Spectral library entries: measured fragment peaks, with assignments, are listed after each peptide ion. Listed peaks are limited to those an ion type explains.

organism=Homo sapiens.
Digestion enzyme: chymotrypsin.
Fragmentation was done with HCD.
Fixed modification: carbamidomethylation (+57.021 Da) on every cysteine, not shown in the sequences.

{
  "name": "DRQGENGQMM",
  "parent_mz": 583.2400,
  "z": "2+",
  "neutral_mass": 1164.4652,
  "MZ": [150.058,172.072,186.087,255.109,272.135,281.099,300.131,342.141,350.654,370.159,370.652,372.199,379.165,400.194,434.189,434.685,443.195,457.216,508.715,558.263,569.232,586.258,683.275,700.301,729.327,739.313,740.301,757.322,857.386,867.370,868.355,885.381,988.426,999.394,1016.421],
  "h": [33,2,9,7,7,30,4,3,2,3,4,2,14,5,7,3,3,4,4,3,2,21,3,21,3,4,2,19,37,3,10,100,19,5,16],
  "annotation": ["y1","internal-NG","internal-QG","b2-NH3","b2","y2","internal-NGQ","b6-NH3²⁺","b6²⁺","b7-H2O²⁺","b7-NH3²⁺","a3","b7²⁺","b3","b8-H2O²⁺","b8-NH3²⁺","b8²⁺","b4","b9²⁺","a5","b5-NH3","b5","b6-NH3","b6","a7","b7-H2O","b7-NH3","b7","a8","b8-H2O","b8-NH3","b8","a9","b9-NH3","b9"]
}
Posterior probability: 0.99

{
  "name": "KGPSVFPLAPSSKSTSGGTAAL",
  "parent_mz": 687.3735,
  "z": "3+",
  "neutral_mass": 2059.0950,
  "MZ": [183.149,185.092,203.139,211.144,230.113,274.176,282.181,341.182,357.203,400.219,413.745,449.264,451.267,469.277,582.299,588.350,598.335,616.345,713.402,798.487,826.482,843.446,869.525,879.508,880.472,884.965,893.970,894.472,897.519,920.483,920.984,929.489,956.001,965.008,1066.539,1081.603,1082.606,1163.589,1168.638],
  "h": [4,3,29,3,2,2,4,2,15,3,4,6,3,11,2,3,5,55,2,3,50,3,6,6,2,29,7,8,100,5,7,7,3,4,2,4,4,12,7],
  "annotation": ["internal-PL-CO","internal-PS","y2","internal-PL","internal-GTA","y3","internal-PLA","internal-GPSV","b7²⁺","internal-PSSK","b8²⁺","b9²⁺","b5-H2O","b5","y13²⁺","a6","b6-H2O","b6","b7","a8","b8","b18²⁺","a9","b9-H2O","y19-H2O²⁺","b19-H2O²⁺","b19²⁺","b19²⁺ iso1","b9","b20-H2O²⁺","b20-NH3²⁺","b20²⁺","b21-H2O²⁺","b21²⁺","y12","b11","b11 iso1","y13","b12"]
}
Posterior probability: 0.99

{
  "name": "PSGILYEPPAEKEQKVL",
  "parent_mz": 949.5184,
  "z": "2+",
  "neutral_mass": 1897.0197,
  "MZ": [157.097,185.092,224.103,242.113,277.155,284.197,327.203,355.197,359.265,440.286,450.271,468.282,470.299,523.287,569.825,603.350,631.344,652.330,732.393,742.379,744.462,760.387,834.435,857.437,874.969,883.969,1041.596,1120.638,1121.626,1138.645,1249.673,1267.688,1411.712,1412.733,1430.749,1543.830],
  "h": [2,4,8,19,4,3,35,41,3,11,3,23,2,7,5,12,16,3,7,4,5,33,9,3,4,10,4,3,4,100,8,12,3,6,20,15],
  "annotation": ["a2","b2","b3-H2O","b3","internal-LY","internal-GIL","a4","b4","y3","a5","b5-H2O","b5","y4-NH3","internal-PPAEK","y10²⁺","a6","b6","internal-PPAEKE","a7","b7-H2O","y6","b7","b15²⁺","b8","b16-H2O²⁺","b16²⁺","y9","y10-H2O","y10-NH3","y10","y11-H2O","y11","b13","y12-H2O","y12","y13"]
}
Posterior probability: 0.99